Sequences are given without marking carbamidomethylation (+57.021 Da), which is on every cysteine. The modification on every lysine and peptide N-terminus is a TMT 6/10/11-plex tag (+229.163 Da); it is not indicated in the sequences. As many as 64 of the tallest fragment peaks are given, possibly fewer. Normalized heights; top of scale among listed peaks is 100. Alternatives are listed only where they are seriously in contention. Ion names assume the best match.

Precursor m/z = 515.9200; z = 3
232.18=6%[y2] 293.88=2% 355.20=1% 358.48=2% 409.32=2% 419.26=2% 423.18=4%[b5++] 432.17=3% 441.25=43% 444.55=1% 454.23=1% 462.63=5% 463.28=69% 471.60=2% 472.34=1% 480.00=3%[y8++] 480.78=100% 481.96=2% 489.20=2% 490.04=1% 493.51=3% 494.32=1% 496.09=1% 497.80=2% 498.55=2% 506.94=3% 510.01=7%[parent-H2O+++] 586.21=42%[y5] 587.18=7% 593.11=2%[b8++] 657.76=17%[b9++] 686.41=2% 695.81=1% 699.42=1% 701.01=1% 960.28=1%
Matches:
* RNSEEDPQEGR, probability 99%
Mods: only the fixed ones | Chemical formula: C58[13C]4H101N20[15N]O25 | Theoretical neutral mass: 1544.7382 Da | Precursor error: -0.0 ppm | Intensity explained: 24% | Cleavages seen: 5 of 10 | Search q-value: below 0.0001 | Organism: Mus musculus | Order not fixed by the main ion series: R1-S3, P7-Q8, G10-R11

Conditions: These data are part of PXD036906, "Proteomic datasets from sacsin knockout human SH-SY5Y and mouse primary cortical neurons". Derived from Mus musculus. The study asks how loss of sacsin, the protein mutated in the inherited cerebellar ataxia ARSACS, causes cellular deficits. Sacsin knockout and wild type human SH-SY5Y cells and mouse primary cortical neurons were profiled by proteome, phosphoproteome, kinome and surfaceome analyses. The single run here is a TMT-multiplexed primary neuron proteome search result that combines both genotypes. The protein sample was treated with trypsin for digestion. Precursors were fragmented using CID. Fragments were measured at unit resolution, so match them within 0.5 m/z.